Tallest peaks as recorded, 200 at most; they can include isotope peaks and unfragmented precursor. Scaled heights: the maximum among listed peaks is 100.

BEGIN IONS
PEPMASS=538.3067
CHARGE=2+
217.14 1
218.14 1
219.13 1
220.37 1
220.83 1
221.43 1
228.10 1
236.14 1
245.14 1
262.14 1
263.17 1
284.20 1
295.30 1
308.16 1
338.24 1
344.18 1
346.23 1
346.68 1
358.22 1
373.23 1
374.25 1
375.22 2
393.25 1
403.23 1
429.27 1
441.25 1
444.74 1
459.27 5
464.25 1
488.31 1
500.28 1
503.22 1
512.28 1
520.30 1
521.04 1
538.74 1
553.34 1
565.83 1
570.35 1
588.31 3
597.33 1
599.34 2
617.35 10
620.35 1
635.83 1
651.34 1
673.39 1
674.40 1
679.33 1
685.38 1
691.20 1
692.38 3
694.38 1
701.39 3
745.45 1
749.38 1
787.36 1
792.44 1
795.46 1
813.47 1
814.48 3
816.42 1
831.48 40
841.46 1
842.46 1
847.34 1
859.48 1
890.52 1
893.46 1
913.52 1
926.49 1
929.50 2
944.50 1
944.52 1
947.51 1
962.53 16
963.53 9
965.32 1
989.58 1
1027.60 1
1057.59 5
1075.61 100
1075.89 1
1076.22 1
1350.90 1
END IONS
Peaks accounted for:
y_2 +DK: 262.14
y_3 +L: 375.22
y_4 +I: 488.31
y_5 +E: 617.35
y_6 +K[+86.0368]: 831.48
y_7 +M: 962.53
b_2 +LM: 245.14
b_3 +K[+86.0368]: 459.27
b_4 +E: 588.31
b_5 +I: 701.39
b_6 +L: 814.48
b_7 +D: 929.50
y_5-H2O: 599.34
y_6-H2O: 813.47
y_7-H2O: 944.52
b_3-H2O: 441.25
a_2: 217.14
precursor: 1075.61
internal K[+86.0368]E: 344.18
internal K[+86.0368]EIL: 570.35
y_7 iso1: 963.53
Candidate: LMK[+86.0368]EILDK (fairly high, 90%)
PTMs: hydroxyisobutyrylation on K3 | Elemental formula: C48H86N10O15S | Calculated mass: 1074.5995 Da | Mass error: -0.6 ppm | Bond coverage: 7 of 7 | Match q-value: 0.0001 | From protein: Heat shock protein HSP 90-beta (Hsp90ab1, P11499) | Residues: 566-573 | Taxon: Mus musculus

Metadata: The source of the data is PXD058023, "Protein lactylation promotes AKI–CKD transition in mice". The origin of the sample is Mus musculus. Experimental condition: material: kidney. Digestion protease: trypsin. Source instrument: timsTOF Pro. Fragment m/z values are singly charged equivalents where a charge could be assigned, and as recorded otherwise.